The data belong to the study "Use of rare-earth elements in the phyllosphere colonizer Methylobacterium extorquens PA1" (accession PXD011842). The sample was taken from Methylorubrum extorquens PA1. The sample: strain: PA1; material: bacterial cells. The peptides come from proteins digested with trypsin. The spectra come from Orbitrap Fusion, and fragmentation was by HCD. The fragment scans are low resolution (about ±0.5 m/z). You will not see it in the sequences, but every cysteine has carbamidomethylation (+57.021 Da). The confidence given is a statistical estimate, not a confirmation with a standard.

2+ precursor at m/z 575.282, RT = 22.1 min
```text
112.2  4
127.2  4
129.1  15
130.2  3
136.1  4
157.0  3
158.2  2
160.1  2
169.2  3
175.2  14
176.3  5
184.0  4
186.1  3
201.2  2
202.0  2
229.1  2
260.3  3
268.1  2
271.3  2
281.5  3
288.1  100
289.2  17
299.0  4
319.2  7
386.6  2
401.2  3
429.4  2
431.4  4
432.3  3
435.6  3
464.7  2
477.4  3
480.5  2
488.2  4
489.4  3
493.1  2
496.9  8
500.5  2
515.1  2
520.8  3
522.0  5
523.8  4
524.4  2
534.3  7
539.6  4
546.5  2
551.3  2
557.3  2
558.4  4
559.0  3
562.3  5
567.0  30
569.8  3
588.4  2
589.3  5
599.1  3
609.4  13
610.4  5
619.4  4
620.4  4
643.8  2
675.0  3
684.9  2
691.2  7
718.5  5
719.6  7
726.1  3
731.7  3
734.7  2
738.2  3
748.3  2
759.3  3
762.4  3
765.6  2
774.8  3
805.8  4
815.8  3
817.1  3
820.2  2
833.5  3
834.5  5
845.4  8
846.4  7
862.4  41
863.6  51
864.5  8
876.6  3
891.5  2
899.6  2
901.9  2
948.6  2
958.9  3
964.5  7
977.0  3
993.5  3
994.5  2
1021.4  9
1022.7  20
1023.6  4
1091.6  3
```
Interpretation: KGMDVSEVER (99%)
Modifications: none
Molecular formula: C46H80N14O18S
Monoisotopic mass: 1148.5496 Da
Intensity explained: 13%
Bond coverage: 6 of 9
Protein: Methionine synthase (metH, A0AAX3WM97)
Protein positions: 1222-1231
Protein's organism: Methylorubrum extorquens
Observed mass: 1148.549 Da
Peak identities: 169.2 -> b(2)-NH3, 175.2 -> y(1), 186.1 -> b(2), 432.3 -> b(4), 567.0 -> p-NH3++, 619.4 -> y(5), 718.5 -> y(6), 833.5 -> y(7), 964.5 -> y(8), 1021.4 -> y(9)